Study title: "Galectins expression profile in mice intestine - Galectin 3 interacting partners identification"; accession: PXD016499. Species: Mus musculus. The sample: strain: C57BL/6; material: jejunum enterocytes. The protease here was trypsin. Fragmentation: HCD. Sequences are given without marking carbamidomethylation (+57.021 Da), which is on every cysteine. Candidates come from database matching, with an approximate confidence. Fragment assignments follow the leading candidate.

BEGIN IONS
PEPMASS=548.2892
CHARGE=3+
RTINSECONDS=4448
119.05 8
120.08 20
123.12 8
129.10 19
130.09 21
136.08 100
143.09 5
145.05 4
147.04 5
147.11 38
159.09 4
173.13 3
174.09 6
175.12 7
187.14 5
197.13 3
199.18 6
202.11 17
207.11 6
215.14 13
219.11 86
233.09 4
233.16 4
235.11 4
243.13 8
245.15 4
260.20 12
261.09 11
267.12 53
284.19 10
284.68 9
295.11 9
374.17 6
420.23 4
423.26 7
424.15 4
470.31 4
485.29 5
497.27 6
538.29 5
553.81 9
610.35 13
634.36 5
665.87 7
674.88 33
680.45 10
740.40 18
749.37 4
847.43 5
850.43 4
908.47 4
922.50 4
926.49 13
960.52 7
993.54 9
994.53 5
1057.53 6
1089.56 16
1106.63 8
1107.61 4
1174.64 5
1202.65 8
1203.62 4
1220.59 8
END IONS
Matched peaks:
y1: 147.11
y2: 260.20
y3: 423.26
y4: 538.29
y7: 922.50
y8: 993.54
y8(2+): 497.27
y9: 1106.63
y9(2+): 553.81
y10(2+): 610.35
y11(2+): 674.88
y12(2+): 740.40
b2: 295.11
b3: 424.15
b10: 1220.59
y1-H2O: 129.10
y1-NH3: 130.09
y11-H2O(2+): 665.87
a2: 267.12
int(EL-CO): 215.14
int(ME-CO): 233.09
int(EL): 243.13
int(ME): 261.09
int(MEL): 374.17
immonium Y: 136.08
Interpretation: YMELLALRDDYIK
Conf.: 99%
Alternatives: n/a
Modifications: none
Formula: C75H119N17O22S
Monoisotopic mass: 1641.8436 Da
Matched intensity: 56%
Bond coverage: 10 of 12
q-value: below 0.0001
From protein: Myotubularin (Mtm1, Q9Z2C5)
Protein's organism: Mus musculus
Precursor neutral mass: 1641.846 Da
Order taken from the database: L7-D9
Likely interfering peptide: VTRLPLLTDTLCLK, 3+, precursor 548.32. Ions: y3 420.23, b4 470.31, y5 634.36, b6 680.45, y7 850.43